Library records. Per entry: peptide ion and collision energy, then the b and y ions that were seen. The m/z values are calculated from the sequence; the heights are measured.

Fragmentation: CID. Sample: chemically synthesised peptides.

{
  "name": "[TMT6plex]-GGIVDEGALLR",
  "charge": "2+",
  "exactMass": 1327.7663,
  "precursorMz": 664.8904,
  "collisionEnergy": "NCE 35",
  "productMz": [287.19,288.20,344.21,401.29,457.30,472.32,521.80,529.35,556.37,658.39,671.39,773.42,800.44,857.46,872.48,928.49,985.57,1041.58,1042.59,1154.66],
  "int": [5.0,1.0,16.0,6.0,32.0,2.0,1.0,60.0,30.0,100.0,98.0,12.0,33.0,10.0,16.0,32.0,3.0,26.0,16.0,18.0],
  "assignment": ["b1","y2","b2","y3","b3","y4","y10²⁺","y5","b4","y6","b5","y7","b6","b7","y8","b8","y9","b9","y10","b10"]
}

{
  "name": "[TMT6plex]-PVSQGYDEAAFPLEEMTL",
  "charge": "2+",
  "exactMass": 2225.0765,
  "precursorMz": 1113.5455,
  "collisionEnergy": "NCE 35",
  "productMz": [426.29,622.28,641.38,832.41,861.47,976.49,979.48,1050.52,1176.57,1247.61,1250.60,1365.62,1394.68,1585.71,1604.82,1733.86,1800.80,1862.90],
  "int": [3.0,1.0,2.0,74.0,4.0,6.0,46.0,8.0,12.0,53.0,1.0,2.0,100.0,1.0,2.0,2.0,3.0,1.0],
  "assignment": ["b2","y5","b4","y7","b6","b7","y8","y9","b9","b10","y11","y12","b11","y14","b13","b14","y16","b15"]
}

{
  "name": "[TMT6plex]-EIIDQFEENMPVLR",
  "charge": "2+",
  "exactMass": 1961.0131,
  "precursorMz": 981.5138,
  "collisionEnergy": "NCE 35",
  "productMz": [359.21,472.30,484.32,585.38,615.36,700.41,729.41,745.87,828.47,858.45,987.49,1104.58,1134.56,1233.62,1262.62,1347.66,1377.65,1478.70,1490.73,1603.81,1674.82,1787.91],
  "int": [22.0,24.0,12.0,18.0,6.0,100.0,21.0,1.0,19.0,21.0,6.0,17.0,16.0,13.0,63.0,32.0,31.0,20.0,23.0,18.0,4.0,7.0],
  "assignment": ["b1","b2","y4","b3","y5","b4","y6","y12²⁺","b5","y7","y8","b7","y9","b8","y10","b9","y11","b10","y12","y13","b12","b13"]
}

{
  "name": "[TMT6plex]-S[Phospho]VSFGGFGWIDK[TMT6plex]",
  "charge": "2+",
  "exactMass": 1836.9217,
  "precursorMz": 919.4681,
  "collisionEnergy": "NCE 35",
  "productMz": [376.28,397.17,491.30,496.24,583.27,604.39,628.34,671.85,721.39,730.34,787.36,790.47,844.38,847.49,991.45,994.56,1048.47,1051.58,1108.60,1234.55,1255.67,1342.70,1347.63,1441.77,1462.66],
  "int": [100.0,13.0,23.0,2.0,2.0,26.0,1.0,3.0,1.0,27.0,12.0,21.0,8.0,49.0,18.0,19.0,8.0,28.0,69.0,11.0,34.0,50.0,12.0,28.0,56.0],
  "assignment": ["y1","b1","y2","b2","b3","y3","y9²⁺","y10²⁺","y11²⁺","b4","b5","y4","b6","y5","b7","y6","b8","y7","y8","b9","y9","y10","b10","y11","b11"]
}

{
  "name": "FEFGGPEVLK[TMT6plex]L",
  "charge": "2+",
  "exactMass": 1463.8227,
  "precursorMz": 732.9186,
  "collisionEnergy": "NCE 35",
  "productMz": [277.12,424.19,464.31,481.21,489.36,492.82,521.33,538.23,594.86,602.44,635.28,659.38,667.37,701.51,764.33,830.55,863.39,927.61,976.48,984.63,1041.65,1188.72],
  "int": [11.0,7.0,7.0,4.0,55.0,6.0,4.0,11.0,50.0,100.0,2.0,8.0,98.0,32.0,6.0,3.0,32.0,50.0,19.0,23.0,29.0,8.0],
  "assignment": ["b2","b3","y6²⁺","b4","y2","y7²⁺","y8²⁺","b5","y9²⁺","y3","b6","y10²⁺","b10²⁺","y4","b7","y5","b8","y6","b9","y7","y8","y9"]
}

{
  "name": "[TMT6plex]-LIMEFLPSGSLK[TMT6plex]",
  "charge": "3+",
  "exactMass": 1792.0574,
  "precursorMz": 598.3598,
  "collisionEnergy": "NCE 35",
  "productMz": [245.18,317.21,343.25,376.28,409.25,456.34,465.79,489.36,539.33,576.39,587.38,603.85,633.41,669.37,716.42,720.45,817.50,863.49,976.57],
  "int": [1.0,1.0,2.0,64.0,100.0,3.0,5.0,62.0,2.0,44.0,10.0,2.0,6.0,1.0,4.0,4.0,27.0,14.0,50.0],
  "assignment": ["y2²⁺","y4²⁺","b1","y1","y6²⁺","b2","y7²⁺","y2","y8²⁺","y3","b3","y9²⁺","y4","y10²⁺","b4","y5","y6","b5","b6"]
}

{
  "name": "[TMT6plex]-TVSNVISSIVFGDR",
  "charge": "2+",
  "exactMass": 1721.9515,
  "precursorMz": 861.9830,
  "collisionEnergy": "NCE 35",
  "productMz": [290.15,331.22,347.17,397.21,430.29,440.73,494.24,517.32,593.30,603.83,631.36,647.34,696.88,706.39,730.43,793.42,843.51,880.45,930.55,993.54,1017.58,1092.60,1130.66,1206.65,1229.73,1293.68,1376.80,1392.75,1433.82,1548.85],
  "int": [1.0,26.0,2.0,2.0,26.0,2.0,12.0,32.0,17.0,9.0,43.0,3.0,9.0,16.0,70.0,28.0,100.0,40.0,16.0,45.0,17.0,23.0,14.0,25.0,20.0,56.0,4.0,27.0,3.0,32.0],
  "assignment": ["y2","b1","y3","y7²⁺","b2","y8²⁺","y4","b3","y5","y11²⁺","b4","y12²⁺","y13²⁺","y6","b5","y7","b6","y8","b7","y9","b8","y10","b9","y11","b10","y12","b11","y13","b12","b13"]
}

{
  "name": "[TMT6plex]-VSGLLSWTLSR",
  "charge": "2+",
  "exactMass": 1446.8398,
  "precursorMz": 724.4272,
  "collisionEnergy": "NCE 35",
  "productMz": [262.15,329.24,375.24,416.27,473.29,476.28,586.38,662.36,699.46,749.39,786.49,862.48,972.57,975.56,1032.58,1073.62,1119.62,1186.70,1273.74],
  "int": [3.0,32.0,5.0,14.0,20.0,7.0,40.0,10.0,45.0,24.0,36.0,26.0,8.0,9.0,27.0,20.0,100.0,7.0,15.0],
  "assignment": ["y2","b1","y3","b2","b3","y4","b4","y5","b5","y6","b6","y7","b7","y8","y9","b8","y10","b9","b10"]
}

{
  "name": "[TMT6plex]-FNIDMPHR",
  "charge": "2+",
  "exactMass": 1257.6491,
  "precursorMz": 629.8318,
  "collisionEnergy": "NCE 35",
  "productMz": [377.24,409.23,491.28,540.27,542.78,604.37,655.30,719.39,768.38,850.43,882.43,1084.54],
  "int": [3.0,4.0,3.0,96.0,2.0,2.0,2.0,100.0,1.0,10.0,5.0,10.0],
  "assignment": ["b1","y3","b2","y4","b7²⁺","b3","y5","b4","y6","b5","y7","b7"]
}

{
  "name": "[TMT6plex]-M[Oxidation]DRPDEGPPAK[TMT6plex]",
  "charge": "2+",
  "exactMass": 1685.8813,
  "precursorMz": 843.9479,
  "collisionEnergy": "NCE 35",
  "productMz": [376.28,377.21,430.71,447.31,492.23,520.28,544.37,598.34,620.80,641.42,648.33,655.85,698.44,745.39,827.48,860.41,942.51,989.46,1039.56,1046.48,1195.66,1311.62],
  "int": [12.0,6.0,2.0,2.0,10.0,5.0,2.0,8.0,2.0,11.0,7.0,20.0,61.0,85.0,100.0,58.0,5.0,28.0,16.0,12.0,18.0,10.0],
  "assignment": ["y1","b1","b5²⁺","y2","b2","y8²⁺","y3","y9²⁺","b9²⁺","y4","b3","y10²⁺","y5","b4","y6","b5","y7","b6","y8","b7","y9","b10"]
}

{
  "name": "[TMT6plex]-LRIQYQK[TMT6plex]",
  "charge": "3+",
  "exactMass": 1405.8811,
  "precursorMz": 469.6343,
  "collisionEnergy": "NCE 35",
  "productMz": [250.18,306.72,334.20,343.25,370.75,376.28,452.28,454.77,504.33,516.31,532.82,612.44,667.40,795.46,908.54],
  "int": [22.2,5.6,5.6,11.1,11.1,100.0,22.2,22.2,77.8,33.3,11.1,16.7,66.7,5.6,5.6],
  "assignment": ["b2²⁺","b3²⁺","y3²⁺","b1","b4²⁺","y1","b5²⁺","y5²⁺","y2","b6²⁺","y6²⁺","b3","y3","y4","y5"]
}

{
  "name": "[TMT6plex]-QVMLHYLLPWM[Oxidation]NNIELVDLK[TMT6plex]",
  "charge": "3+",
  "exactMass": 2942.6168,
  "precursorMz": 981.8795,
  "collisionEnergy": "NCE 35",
  "productMz": [358.23,376.28,419.74,457.30,473.29,489.36,501.28,529.84,557.82,586.86,588.34,604.39,614.36,662.89,701.42,703.46,717.40,755.93,810.44,816.54,829.44,838.48,858.96,886.46,915.51,943.49,945.58,972.05,1000.03,1001.54,1053.58,1058.67,1064.55,1114.63,1121.09,1122.11,1170.63,1172.71,1178.65,1227.71,1244.17,1284.68,1286.75,1293.70,1324.76,1433.79,1619.87,1716.92],
  "int": [3.3,21.3,19.7,6.6,6.6,19.7,32.8,1.6,44.3,3.3,13.1,26.2,29.5,6.6,26.2,21.3,6.6,11.5,8.2,21.3,14.8,24.6,72.1,9.8,41.0,26.2,60.6,4.9,8.2,14.8,6.6,11.5,19.7,29.5,9.8,19.7,18.0,11.5,1.6,100.0,6.6,9.8,18.0,3.3,3.3,6.6,4.9,21.3],
  "assignment": ["b1","y1","b5²⁺","b2","y6²⁺","y2","b6²⁺","y7²⁺","b7²⁺","y8²⁺","b3","y3","b8²⁺","b9²⁺","b4","y4","y10²⁺","b10²⁺","y11²⁺","y5","b11²⁺","b5","y12²⁺","b12²⁺","y13²⁺","b13²⁺","y6","y14²⁺","b14²⁺","b6","y15²⁺","y7","b15²⁺","b7","b16²⁺","y16²⁺","b17²⁺","y8","y17²⁺","b8","y18²⁺","b19²⁺","y9","y19²⁺","b9","y10","y11","y12"]
}

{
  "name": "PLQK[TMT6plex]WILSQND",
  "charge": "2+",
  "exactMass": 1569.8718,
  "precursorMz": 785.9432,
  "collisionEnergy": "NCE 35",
  "productMz": [248.09,339.20,376.15,441.77,463.18,498.32,554.86,576.26,598.37,662.40,680.87,689.35,696.46,719.42,737.42,875.43,882.54,995.62,1108.71,1195.74,1232.68,1323.80,1360.74],
  "int": [27.5,6.1,8.2,9.2,28.6,11.2,20.4,26.5,21.4,56.1,27.5,36.7,50.0,45.9,42.8,34.7,30.6,100.0,97.9,19.4,7.1,7.1,2.0],
  "assignment": ["y2","b3","y3","b5²⁺","y4","b6²⁺","b7²⁺","y5","b8²⁺","b9²⁺","y9²⁺","y6","b4","b10²⁺","y10²⁺","y7","b5","b6","b7","b8","y8","b9","y9"]
}